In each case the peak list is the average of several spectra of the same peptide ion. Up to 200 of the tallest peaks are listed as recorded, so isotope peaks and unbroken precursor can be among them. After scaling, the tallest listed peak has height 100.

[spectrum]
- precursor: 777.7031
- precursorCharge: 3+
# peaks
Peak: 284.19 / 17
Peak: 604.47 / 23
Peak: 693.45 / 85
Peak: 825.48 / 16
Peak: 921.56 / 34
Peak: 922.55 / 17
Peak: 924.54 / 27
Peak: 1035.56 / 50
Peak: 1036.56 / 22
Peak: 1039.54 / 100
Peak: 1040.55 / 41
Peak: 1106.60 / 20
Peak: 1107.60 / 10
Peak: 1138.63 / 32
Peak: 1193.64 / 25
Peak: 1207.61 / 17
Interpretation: DTSPHVSTVDVSANEVEATGTSK, 90%
Calculated mass: 2330.0874 Da
Matched intensity: 97%
Annotated peaks: 1039.54 b10; 693.45 y7; 1035.56 y10; 1040.55 b10 isotope; 921.56 y9; 1138.63 b11; 924.54 b9; 1193.64 y12; 604.47 b12-H2O++; 1036.56 y10 isotope; 1106.60 y11; 922.55 y9 isotope; 1207.61 b12-H2O; 825.48 b8; 1107.60 y11 isotope

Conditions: Sample: Zea mays. Which fragmentation method? HCD. Fragments were measured at unit resolution, so match them within 0.5 m/z.